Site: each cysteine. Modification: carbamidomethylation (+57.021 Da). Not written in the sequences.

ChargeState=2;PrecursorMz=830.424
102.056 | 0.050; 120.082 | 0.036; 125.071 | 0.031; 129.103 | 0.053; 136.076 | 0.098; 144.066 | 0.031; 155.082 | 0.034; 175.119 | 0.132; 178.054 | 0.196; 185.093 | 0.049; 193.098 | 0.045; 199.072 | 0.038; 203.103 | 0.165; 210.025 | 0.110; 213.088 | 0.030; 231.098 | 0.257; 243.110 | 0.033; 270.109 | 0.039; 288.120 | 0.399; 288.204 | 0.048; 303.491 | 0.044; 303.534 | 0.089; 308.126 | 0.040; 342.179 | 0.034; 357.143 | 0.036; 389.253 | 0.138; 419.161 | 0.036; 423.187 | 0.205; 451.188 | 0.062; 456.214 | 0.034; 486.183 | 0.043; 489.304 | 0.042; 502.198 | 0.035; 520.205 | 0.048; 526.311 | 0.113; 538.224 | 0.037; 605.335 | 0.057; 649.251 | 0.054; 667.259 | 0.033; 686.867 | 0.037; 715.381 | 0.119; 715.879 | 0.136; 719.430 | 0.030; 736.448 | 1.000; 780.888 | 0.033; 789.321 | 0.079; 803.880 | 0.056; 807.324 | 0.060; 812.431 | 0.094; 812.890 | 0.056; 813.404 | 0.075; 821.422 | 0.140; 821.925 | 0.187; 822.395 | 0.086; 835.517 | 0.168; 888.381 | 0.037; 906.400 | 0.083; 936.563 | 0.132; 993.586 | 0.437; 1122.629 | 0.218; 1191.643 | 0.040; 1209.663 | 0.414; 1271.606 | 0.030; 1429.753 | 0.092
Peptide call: TEGYSEGTVPLHTLR (confident)
PTMs: none
Calculated mass: 1658.8264 Da
Share of listed intensity explained: 75%
Cleavages seen: 12 of 14
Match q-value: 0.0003
Residues whose order the peaks leave open: T1-E2, P10-L11
Ion assignments: 102.056 = immonium E, 136.076 = immonium Y, 175.119 = y1, 203.103 = a2, 213.088 = b2-H2O, 231.098 = b2, 270.109 = b3-H2O, 288.120 = b3, 288.204 = y2, 308.126 = internal GYS, 389.253 = y3, 423.187 = a4, 451.188 = b4, 520.205 = b5-H2O, 526.311 = y4, 605.335 = y11++, 649.251 = b6-H2O, 667.259 = b6, 686.867 = y12++, 715.381 = y13++, 715.879 = y13++ isotope, 736.448 = y6, 807.324 = b8-H2O, 821.422 = precursor-H2O++, 821.925 = precursor-H2O++ isotope, 835.517 = y7, 936.563 = y8, 993.586 = y9, 1122.629 = y10, 1191.643 = y11-H2O, 1209.663 = y11, 1429.753 = y13

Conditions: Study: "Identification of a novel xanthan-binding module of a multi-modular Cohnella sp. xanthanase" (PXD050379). Species of origin: Cohnella sp. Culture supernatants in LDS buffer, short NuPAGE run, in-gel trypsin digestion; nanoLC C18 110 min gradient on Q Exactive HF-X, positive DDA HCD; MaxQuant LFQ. Experimental condition: strain: 56 VKM B-36720; genome: JAZDQE000000000; material: culture supernatant (secretome); extract: in-gel tryptic digest. The protease used was trypsin. The technique used to fragment the peptides was HCD.